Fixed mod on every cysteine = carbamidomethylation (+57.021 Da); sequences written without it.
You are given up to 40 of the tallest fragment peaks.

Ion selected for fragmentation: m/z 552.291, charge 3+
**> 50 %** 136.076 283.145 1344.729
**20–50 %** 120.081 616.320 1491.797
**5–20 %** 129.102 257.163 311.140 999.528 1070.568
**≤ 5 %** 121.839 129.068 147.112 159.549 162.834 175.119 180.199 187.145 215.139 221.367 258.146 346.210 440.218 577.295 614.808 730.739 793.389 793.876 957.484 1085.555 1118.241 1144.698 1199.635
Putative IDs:
- YFLEGFRLPGEAQK - 90%
Mods: none | Chemical formula: C78H115N19O21 | Monoisotopic mass: 1653.8515 Da | Share of listed intensity explained: 82% | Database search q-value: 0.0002 | Neutral mass: 1653.851 Da | Residues whose order the peaks leave open: E4-E11, A12-Q13
Fragment assignments: 147.112 y1; 346.210 y3; 616.320 y11²⁺; 1344.729 y12; 1491.797 y13; 311.140 b2; 129.102 y1-H2O; 257.163 y2-H2O; 258.146 y2-NH3; 283.145 a2; 120.081 immonium F; 136.076 immonium Y

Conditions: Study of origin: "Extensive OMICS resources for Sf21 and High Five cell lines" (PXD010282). The study covers Spodoptera frugiperda and Trichoplusia ni. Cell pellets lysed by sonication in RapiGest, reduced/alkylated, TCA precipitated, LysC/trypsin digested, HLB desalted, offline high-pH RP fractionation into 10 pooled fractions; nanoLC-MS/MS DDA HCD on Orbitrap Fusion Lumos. Protease for the digest: trypsin. Peaks come from MaxQuant's processed lists, in which most multiply charged fragments are given as 1+.